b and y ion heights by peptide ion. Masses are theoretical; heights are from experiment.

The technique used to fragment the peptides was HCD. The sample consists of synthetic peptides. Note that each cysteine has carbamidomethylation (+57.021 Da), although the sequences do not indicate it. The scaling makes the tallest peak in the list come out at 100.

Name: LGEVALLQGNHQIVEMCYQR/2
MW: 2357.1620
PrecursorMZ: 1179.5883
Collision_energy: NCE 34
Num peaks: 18
171.113 38 b2
175.119 100 y1
300.155 89 b3
399.224 31 b4
466.241 21 y3
470.261 77 b5
583.345 41 b6
626.271 32 y4
757.312 44 y5
886.355 59 y6
985.423 59 y7
1098.507 57 y8
1226.566 32 y9
1260.670 21 b12
1363.625 22 y10
1477.667 20 y11
1534.689 42 y12
1662.748 34 y13

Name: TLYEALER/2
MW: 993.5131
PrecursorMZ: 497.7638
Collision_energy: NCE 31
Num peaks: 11
175.119 25 y1
215.139 41 b2
304.162 4 y2
378.202 2 b3
390.698 4 y6^2+
417.246 5 y3
447.240 1 y7^2+
488.283 30 y4
617.325 35 y5
780.389 100 y6
893.473 4 y7

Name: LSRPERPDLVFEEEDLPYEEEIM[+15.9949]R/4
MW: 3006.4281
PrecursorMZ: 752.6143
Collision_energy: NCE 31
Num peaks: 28
175.119 12 y1
201.123 5 b2
322.154 5 y2
357.224 2 b3
370.214 1 b6^2+
476.254 2 b8^2+
541.745 26 y8^2+
564.281 3 y4
582.330 7 b10^2+
583.320 7 b5
598.287 3 y9^2+
655.864 8 b11^2+
693.324 6 y5
720.322 1 y11^2+
720.386 9 b12^2+
772.378 4 b19^3+
784.907 12 b13^2+
822.366 13 y6
849.428 5 b14^2+
906.942 100 b15^2+
951.501 4 b8
963.484 30 b16^2+
985.430 12 y7
1082.482 20 y8
1086.488 1 y17^2+
1093.542 2 b18^2+
1195.566 1 y9
1343.648 1 b22^2+

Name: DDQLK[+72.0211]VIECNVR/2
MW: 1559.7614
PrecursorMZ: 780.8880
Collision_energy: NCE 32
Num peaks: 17
175.119 29 y1
231.061 30 b2
274.187 4 y2
359.120 100 b3
386.198 2 b6^2+
388.230 15 y3
472.204 44 b4
507.261 1 b8^2+
545.290 1 y8^2+
587.276 1 b9^2+
665.861 1 y10^2+
672.320 32 b5
677.304 1 y5
771.388 9 b6
790.388 2 y6
884.472 5 b7
1013.515 2 b8

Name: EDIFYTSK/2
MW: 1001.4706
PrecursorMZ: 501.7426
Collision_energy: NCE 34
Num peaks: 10
147.113 25 y1
234.145 18 y2
245.077 9 b2
335.193 26 y3
358.161 20 b3
437.221 100 y7^2+
498.256 19 y4
505.229 16 b4
645.324 20 y5
856.372 3 b7

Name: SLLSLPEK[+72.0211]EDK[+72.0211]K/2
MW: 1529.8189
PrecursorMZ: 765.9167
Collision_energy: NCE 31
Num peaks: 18
147.113 17 y1
201.123 62 b2
314.207 22 b3
401.239 18 b4
460.732 1 y6^2+
462.256 5 y3
509.259 12 y7^2+
514.324 1 b5
565.801 7 y8^2+
591.298 6 y4
722.401 2 y11^2+
791.415 6 y5
920.457 6 y6
1017.510 100 y7
1130.594 9 y8
1184.604 1 b10
1217.626 37 y9
1330.710 5 y10

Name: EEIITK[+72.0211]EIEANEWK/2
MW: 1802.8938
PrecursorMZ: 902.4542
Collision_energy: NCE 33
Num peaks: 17
147.113 7 y1
259.092 100 b2
333.192 23 y2
372.177 39 b3
462.235 6 y3
485.261 4 b4
576.278 19 y4
647.315 24 y5
660.328 2 y10^2+
776.357 26 y6
786.424 4 b6
889.441 25 y7
915.467 3 b7
1018.484 37 y8
1218.600 25 y9
1319.648 47 y10
1432.732 16 y11

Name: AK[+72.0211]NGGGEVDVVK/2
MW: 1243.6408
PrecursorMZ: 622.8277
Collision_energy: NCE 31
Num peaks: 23
147.113 40 y1
246.181 20 y2
272.160 92 b2
345.250 18 y3
373.208 4 y7^2+
386.203 18 b3
393.193 3 b8^2+
430.230 1 y9^2+
443.225 7 b4
460.277 20 y4
487.251 2 y10^2+
500.241 4 b10^2+
500.246 4 b5
559.345 12 y5
587.309 8 y11^2+
686.310 1 b7
745.409 12 y7
802.430 11 y8
859.452 40 y9
900.406 1 b9
973.495 100 y10
999.474 3 b10
1098.543 1 b11